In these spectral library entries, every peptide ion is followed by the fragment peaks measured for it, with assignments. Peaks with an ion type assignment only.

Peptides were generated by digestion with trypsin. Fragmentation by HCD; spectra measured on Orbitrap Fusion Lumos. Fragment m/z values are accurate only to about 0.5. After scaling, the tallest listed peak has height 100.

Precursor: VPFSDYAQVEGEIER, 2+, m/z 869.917
197.10 24 b2
417.22 13 y3
431.22 13 b4
546.28 27 y4 or b5
603.34 37 y5
681.36 24 a6
732.46 45 y6
820.62 83 y14²⁺
831.48 44 y7
832.46 20 y7 isotope
908.46 12 b8
942.52 11 y8-NH3
959.55 56 y8
960.63 16 y8 isotope
1030.52 75 y9
1031.62 31 y9 isotope
1193.64 57 y10
1194.54 33 y10 isotope
1308.64 35 y11
1309.70 26 y11 isotope
1395.67 100 y12
1396.72 44 y12 isotope
1542.72 68 y13
1543.79 48 y13 isotope
Assignment confidence: almost certain

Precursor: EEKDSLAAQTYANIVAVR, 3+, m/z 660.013
175.11 16 y1
345.29 25 y3
387.25 10 b3
444.36 60 y4
445.36 16 y4 isotope
484.26 12 b4-H2O
528.46 18 b10-H2O²⁺
537.45 8 b10²⁺
557.46 22 y5
671.51 65 y6
672.41 25 y6 isotope
684.37 17 b6-H2O
702.42 9 b6
725.47 8 y7-NH3
742.51 100 y7
743.49 43 y7 isotope
755.43 31 b7-H2O
773.44 19 b7
826.45 13 b8-H2O
844.42 17 b8
905.55 69 y8
906.58 38 y8 isotope
972.55 7 b9
1006.61 62 y9
1007.62 34 y9 isotope
1055.58 12 b10-H2O
1073.59 8 b10
1134.70 8 y10
Assignment confidence: almost certain